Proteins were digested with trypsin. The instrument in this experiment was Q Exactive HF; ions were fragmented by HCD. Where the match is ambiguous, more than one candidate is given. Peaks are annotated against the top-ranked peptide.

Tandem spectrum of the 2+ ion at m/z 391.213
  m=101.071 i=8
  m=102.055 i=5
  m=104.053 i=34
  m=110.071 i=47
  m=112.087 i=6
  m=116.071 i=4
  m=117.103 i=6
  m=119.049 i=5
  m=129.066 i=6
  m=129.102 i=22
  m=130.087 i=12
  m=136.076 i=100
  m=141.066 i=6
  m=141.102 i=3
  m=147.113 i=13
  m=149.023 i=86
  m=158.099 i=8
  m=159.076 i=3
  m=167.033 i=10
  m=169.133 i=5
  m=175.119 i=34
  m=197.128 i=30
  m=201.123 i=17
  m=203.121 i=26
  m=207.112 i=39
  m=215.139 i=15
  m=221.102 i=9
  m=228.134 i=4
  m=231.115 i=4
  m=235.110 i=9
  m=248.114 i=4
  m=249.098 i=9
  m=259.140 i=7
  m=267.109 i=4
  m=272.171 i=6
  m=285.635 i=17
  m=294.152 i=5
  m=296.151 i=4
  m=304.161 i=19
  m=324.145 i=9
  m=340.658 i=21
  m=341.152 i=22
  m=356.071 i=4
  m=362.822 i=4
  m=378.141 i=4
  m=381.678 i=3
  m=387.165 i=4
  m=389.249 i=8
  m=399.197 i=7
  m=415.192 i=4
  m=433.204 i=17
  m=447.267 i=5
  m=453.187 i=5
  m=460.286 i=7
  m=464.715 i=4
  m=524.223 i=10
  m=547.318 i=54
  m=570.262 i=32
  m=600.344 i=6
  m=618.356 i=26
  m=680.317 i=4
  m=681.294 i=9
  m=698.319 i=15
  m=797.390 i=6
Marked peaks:
| m/z | ion |
|---|---|
| 112.087 | Imm-R-NH3 |
| 136.076 | Imm-Y |
| 175.119 | y1 |
| 207.112 | a2 |
| 235.110 | b2 |
| 259.140 | y2-NH3 |
| 389.249 | y3 |
| 460.286 | y4 |
| 547.318 | y5 |
| 600.344 | y6-H2O |
| 618.356 | y6 |
Best candidate: YASALTR (very strong)
Mods: none
Theoretical neutral mass: 780.4130 Da
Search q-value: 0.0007
Stretches of unproven order: L5-T6